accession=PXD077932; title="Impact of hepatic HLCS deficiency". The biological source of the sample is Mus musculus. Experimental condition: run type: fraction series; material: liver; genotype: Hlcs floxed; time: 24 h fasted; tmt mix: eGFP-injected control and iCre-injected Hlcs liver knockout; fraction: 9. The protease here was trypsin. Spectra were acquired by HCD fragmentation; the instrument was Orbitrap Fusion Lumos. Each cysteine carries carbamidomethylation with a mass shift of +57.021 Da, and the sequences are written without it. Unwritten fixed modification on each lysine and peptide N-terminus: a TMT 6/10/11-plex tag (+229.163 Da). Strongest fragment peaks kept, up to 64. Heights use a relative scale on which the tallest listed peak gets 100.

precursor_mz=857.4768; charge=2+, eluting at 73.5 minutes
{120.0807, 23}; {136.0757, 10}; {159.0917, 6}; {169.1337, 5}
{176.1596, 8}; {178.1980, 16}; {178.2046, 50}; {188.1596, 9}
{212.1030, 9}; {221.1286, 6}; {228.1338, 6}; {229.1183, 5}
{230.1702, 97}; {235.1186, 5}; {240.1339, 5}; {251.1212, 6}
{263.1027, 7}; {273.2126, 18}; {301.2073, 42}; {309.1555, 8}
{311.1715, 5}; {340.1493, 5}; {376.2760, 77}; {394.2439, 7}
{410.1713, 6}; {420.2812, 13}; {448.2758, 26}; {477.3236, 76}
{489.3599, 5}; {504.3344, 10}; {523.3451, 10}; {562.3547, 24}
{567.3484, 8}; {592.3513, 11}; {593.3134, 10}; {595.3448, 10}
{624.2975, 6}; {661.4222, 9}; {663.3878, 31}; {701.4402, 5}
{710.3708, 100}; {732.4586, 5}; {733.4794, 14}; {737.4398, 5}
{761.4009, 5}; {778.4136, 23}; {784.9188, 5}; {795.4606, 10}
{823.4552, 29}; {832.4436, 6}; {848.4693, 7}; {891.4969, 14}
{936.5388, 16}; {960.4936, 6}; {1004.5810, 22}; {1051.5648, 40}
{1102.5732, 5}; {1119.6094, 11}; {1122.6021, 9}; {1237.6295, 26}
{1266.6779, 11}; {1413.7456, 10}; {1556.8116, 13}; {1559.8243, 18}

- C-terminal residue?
  Lysine, symbol K.

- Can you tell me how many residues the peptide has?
  It has 11 residues.

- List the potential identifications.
    AFFDLIDADTK	almost certain, 99%

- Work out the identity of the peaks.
  b4 = 710.3708, tag ion = 230.1702, y1 = 376.2760, y2 = 477.3236, b1 = 301.2073, b7 = 1051.5648, y4 = 663.3878, b5 = 823.4552, b2 = 448.2758, b9 = 1237.6295, imm(F) = 120.0807, y5 = 778.4136, y7 = 1004.5810, a1 = 273.2126, b6 = 936.5388, y6 = 891.4969, a2 = 420.2812, y9 = 1266.6779, y3 = 592.3513, y8 = 1119.6094, y10 = 1413.7456, b3 = 595.3448, a5 = 795.4606, b8 = 1122.6021, a3 = 567.3484, precursor-H2O++ = 848.4693, internal FD = 263.1027, internal FFD = 410.1713, y8-NH3 = 1102.5732, internal DL = 229.1183

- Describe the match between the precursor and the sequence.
  Theory gives m/z 857.4768; the error is then 0.0 ppm.